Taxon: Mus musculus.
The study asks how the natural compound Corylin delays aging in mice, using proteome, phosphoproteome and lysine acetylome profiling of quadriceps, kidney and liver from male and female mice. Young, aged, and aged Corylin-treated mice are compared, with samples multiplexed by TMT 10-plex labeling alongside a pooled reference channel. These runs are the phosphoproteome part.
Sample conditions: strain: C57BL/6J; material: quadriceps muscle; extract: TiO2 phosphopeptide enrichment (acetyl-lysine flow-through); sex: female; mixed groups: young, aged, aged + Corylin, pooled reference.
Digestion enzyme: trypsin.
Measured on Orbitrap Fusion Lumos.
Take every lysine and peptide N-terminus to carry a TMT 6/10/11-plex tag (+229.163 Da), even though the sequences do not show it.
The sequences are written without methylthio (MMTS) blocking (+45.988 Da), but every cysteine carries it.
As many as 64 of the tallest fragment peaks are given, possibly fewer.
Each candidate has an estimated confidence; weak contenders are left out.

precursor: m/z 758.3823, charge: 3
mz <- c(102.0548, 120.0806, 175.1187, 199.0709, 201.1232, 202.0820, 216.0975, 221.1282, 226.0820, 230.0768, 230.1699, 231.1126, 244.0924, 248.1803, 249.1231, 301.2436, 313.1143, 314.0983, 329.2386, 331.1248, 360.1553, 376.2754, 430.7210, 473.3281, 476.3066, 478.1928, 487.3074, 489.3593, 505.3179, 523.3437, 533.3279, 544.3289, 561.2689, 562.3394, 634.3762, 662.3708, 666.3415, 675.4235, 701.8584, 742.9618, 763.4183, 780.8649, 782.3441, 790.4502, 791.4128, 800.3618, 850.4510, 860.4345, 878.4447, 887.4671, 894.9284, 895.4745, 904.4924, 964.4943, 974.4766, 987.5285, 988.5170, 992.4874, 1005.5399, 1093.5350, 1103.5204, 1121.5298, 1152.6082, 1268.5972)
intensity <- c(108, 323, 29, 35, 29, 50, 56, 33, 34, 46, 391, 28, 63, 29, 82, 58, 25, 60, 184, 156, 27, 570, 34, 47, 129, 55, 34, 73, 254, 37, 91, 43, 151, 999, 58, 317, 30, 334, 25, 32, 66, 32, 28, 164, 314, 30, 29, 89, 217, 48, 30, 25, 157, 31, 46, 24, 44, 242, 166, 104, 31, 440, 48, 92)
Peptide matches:
  VFGEESNEFTNDLGEK [very high]
Theoretical neutral mass: 2272.1265 Da
Share of listed intensity explained: 90%
Cleavages seen: 15 of 15
Source protein: Inositol polyphosphate 1-phosphatase (Inpp1, P49442)
Protein positions: 76-91
Species: Mus musculus
Neutral mass: 2272.125 Da
Residues whose order the peaks leave open: none
Annotation:
y3 562.3394
y1 376.2754
b8 1121.5298
intact tag 230.1699
y4 675.4235
Imm-F 120.0806
b4 662.3708
b5 791.4128
y2 505.3179
b7 992.4874
b6 878.4447
b1 329.2386
y7 1005.5399
y5 790.4502
y6 904.4924
int. ESN 331.1248
b2 476.3066
Imm-E 102.0548
a8 1093.5350
b9 1268.5972
b3 533.3279
b6-H2O 860.4345
int. FT 249.1231
a5 763.4183
int. NE 244.0924
a4 634.3762
a1 301.2436
int. TN 216.0975
int. SNEF 478.1928
int. SN 202.0820
y8 1152.6082
y6-NH3 887.4671
int. ND 230.0768
b7-H2O 974.4766
y7-NH3 988.5170
y3-H2O 544.3289
int. NE-H2O 226.0820
y2-H2O 487.3074
int. FT-CO 221.1282
b8-H2O 1103.5204
a7 964.4943
a6 850.4510
int. FT-H2O 231.1126
int. ESN-H2O 313.1143
y7-H2O 987.5285